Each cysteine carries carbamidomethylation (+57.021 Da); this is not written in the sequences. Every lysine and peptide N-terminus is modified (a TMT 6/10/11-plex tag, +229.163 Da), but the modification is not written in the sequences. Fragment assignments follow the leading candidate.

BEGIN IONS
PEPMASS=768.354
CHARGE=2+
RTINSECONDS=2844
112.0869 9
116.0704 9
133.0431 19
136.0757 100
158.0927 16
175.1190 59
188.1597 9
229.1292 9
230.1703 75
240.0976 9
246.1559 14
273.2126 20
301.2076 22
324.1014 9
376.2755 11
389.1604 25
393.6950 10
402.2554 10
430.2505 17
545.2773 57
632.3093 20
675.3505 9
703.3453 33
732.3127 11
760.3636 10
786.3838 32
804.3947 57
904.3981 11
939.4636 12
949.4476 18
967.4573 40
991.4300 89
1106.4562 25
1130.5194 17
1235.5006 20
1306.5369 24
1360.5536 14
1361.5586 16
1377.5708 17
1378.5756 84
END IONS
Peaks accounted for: 112.0869 = R-NH3 immonium, 133.0431 = C(cam) immonium, 136.0757 = Y immonium, 158.0927 = y1-NH3, 175.1190 = y1, 229.1292 = y2-NH3, 230.1703 = intact tag, 246.1559 = y2, 273.2126 = a1, 301.2076 = b1, 324.1014 = int(YC), 389.1604 = y3-NH3, 402.2554 = a2, 430.2505 = b2, 545.2773 = b3, 632.3093 = b4, 675.3505 = a5, 703.3453 = b5, 732.3127 = y5, 786.3838 = b6-H2O, 804.3947 = b6, 904.3981 = y7, 939.4636 = a7, 949.4476 = b7-H2O, 967.4573 = b7, 991.4300 = y8, 1106.4562 = y9, 1130.5194 = b8, 1235.5006 = y10
Suggested sequence: AQ(+0.98)DSATYYCAR
Posterior probability: 99%
Modifications: deamidation on Q2
Elemental formula: C62[13C]4H99N16[15N]O23S
Theoretical neutral mass: 1534.6925 Da
Intensity explained: 80%
Bonds covered: 10 of 10
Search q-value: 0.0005
Precursor neutral mass: 1534.693 Da

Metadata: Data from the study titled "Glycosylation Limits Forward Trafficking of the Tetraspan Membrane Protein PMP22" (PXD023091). The sample analysed here came from Homo sapiens. Recorded for this sample: strain: HEK293; material: cell lysate; treatment: anti-myc co-immunoprecipitation (PMP22 bait); extract: anti-myc immunoprecipitate; method: TMT 6-plex, MudPIT LC-MS/MS. Digestion enzyme: trypsin. Fragmentation method: HCD.